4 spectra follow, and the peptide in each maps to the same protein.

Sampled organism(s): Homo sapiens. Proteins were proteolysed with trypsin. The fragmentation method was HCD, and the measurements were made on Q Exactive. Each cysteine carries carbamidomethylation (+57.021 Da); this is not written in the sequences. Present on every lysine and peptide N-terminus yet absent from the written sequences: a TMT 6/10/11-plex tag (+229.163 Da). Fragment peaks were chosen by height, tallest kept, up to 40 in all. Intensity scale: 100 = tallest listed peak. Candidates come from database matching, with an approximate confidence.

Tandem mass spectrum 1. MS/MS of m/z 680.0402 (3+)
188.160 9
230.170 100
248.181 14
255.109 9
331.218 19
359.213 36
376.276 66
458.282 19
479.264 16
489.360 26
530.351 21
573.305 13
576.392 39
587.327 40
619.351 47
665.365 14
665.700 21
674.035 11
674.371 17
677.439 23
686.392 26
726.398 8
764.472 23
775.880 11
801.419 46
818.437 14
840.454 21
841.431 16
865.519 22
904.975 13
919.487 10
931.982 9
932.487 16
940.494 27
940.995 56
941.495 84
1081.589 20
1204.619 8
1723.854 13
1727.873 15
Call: EVEVDRSETSTSLK
ID confidence: 99%
Assigned peaks: 230.170 = cleaved tag, 331.218 = a1+, 359.213 = b1+, 376.276 = y1+, 458.282 = b2+, 479.264 = b6++, 489.360 = y2+, 576.392 = y3+, 587.327 = b3+, 619.351 = y9++, 674.035 = parent-H2O+++, 674.371 = parent-NH3+++, 677.439 = y4+, 686.392 = b4+, 726.398 = y11++, 764.472 = y5+, 801.419 = b5+, 840.454 = y13++, 865.519 = y6+, 940.494 = b6-NH3+, 1081.589 = y8+

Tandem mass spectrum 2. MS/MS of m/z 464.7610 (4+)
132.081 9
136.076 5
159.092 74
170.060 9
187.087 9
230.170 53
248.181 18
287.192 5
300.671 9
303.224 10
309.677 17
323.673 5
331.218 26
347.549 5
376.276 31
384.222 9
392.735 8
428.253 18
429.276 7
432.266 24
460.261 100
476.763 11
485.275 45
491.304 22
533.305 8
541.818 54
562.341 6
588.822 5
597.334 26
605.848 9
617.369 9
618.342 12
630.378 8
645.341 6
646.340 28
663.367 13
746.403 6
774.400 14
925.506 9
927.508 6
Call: TEWQLNAHRDK
ID confidence: 99%
Assigned peaks: 159.092 = W immonium, 230.170 = cleaved tag, 303.224 = a1+, 331.218 = b1+, 376.276 = y1+, 384.222 = y4-NH3++, 392.735 = y4++, 428.253 = y5++, 432.266 = a2+, 460.261 = b2+, 476.763 = y6-NH3++, 485.275 = y6++, 491.304 = y2+, 533.305 = y7-NH3++, 541.818 = y7++, 597.334 = y8-NH3++, 605.848 = y8++, 618.342 = a3+, 630.378 = y3-NH3+, 646.340 = b3+, 746.403 = a4+, 774.400 = b4+

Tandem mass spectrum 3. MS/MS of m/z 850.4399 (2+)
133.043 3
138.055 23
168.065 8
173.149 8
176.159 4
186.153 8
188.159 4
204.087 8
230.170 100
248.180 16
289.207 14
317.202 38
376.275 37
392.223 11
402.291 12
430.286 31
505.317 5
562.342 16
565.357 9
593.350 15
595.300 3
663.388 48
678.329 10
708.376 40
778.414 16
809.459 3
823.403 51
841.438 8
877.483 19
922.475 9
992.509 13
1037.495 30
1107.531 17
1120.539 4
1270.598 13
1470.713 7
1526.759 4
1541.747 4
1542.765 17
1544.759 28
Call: SLYDDVDTGEK
ID confidence: 99%
Assigned peaks: 230.170 = cleaved tag, 289.207 = a1+, 317.202 = b1+, 376.275 = y1+, 402.291 = a2+, 430.286 = b2+, 505.317 = y2+, 562.342 = y3+, 565.357 = a3+, 593.350 = b3+, 663.388 = y4+, 708.376 = b4+, 778.414 = y5+, 823.403 = b5+, 841.438 = parent-H2O++, 877.483 = y6+, 922.475 = b6+, 992.509 = y7+, 1037.495 = b7+, 1107.531 = y8+, 1120.539 = b8-H2O+, 1270.598 = y9+

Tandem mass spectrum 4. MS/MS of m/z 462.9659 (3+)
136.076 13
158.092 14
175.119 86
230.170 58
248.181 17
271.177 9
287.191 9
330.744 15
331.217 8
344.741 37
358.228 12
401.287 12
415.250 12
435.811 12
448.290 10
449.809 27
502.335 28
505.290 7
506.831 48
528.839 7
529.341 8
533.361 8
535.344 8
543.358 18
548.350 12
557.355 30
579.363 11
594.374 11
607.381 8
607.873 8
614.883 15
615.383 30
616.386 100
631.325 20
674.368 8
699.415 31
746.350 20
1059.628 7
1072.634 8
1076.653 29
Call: TKPLNTVR
ID confidence: 99%
Assigned peaks: 158.092 = y1-NH3+, 175.119 = y1+, 230.170 = cleaved tag, 331.217 = b1+, 344.741 = b2++, 449.809 = b4++, 506.831 = b5++, 528.839 = y7++, 529.341 = y7++ isotope, 548.350 = b6-H2O++, 557.355 = b6++, 699.415 = y6+
Likely interfering peptide: GAGTDDHTLIR (3+, m/z 462.25): 358.228 = b2+, 401.287 = y3+, 415.250 = b3+, 502.335 = y4+, 631.325 = b5+, 746.350 = b6+

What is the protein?
Collagen alpha-1(XII) chain (COL12A1, Q99715).